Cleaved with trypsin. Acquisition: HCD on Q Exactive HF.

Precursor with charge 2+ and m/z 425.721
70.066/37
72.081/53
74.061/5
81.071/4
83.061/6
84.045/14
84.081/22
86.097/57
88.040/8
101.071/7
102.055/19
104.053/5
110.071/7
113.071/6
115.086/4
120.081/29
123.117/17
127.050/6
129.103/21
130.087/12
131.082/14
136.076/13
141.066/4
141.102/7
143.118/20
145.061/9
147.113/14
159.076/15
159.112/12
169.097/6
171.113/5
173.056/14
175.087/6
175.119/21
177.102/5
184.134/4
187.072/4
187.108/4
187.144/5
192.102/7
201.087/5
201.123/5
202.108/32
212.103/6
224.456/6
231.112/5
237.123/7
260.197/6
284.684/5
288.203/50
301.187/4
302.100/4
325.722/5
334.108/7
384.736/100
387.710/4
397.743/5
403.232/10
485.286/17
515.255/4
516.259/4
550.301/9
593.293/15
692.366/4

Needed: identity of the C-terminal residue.
Residue: lysine (K).

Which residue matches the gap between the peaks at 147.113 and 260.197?
A difference of 113.084 is observed; it matches leucine or isoleucine (L/I), residue mass 113.084.

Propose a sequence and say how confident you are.
1) ASVSDMLK (confidence 0.98)

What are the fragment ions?
y1 147.11; y2 260.20; y5 593.29; y6 692.37; b2 159.08; y1-H2O 129.10; y1-NH3 130.09; b2-H2O 141.07; a2 131.08; internal SDM 334.11; imm V 72.08; imm K-NH3 84.08; imm L/I 86.10; imm D 88.04; imm M 104.05

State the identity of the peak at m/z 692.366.
Peak m/z 692.366 -> y6: the last 6 residues (VSDMLK), charge 1+.

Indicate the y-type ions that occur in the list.
y1, y2, y5 and y6.

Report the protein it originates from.
DNA topoisomerase (ATP-hydrolyzing) (OGH68_27810, A0ABY6IFD4), residues 516 to 523.

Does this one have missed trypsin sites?
Zero missed sites.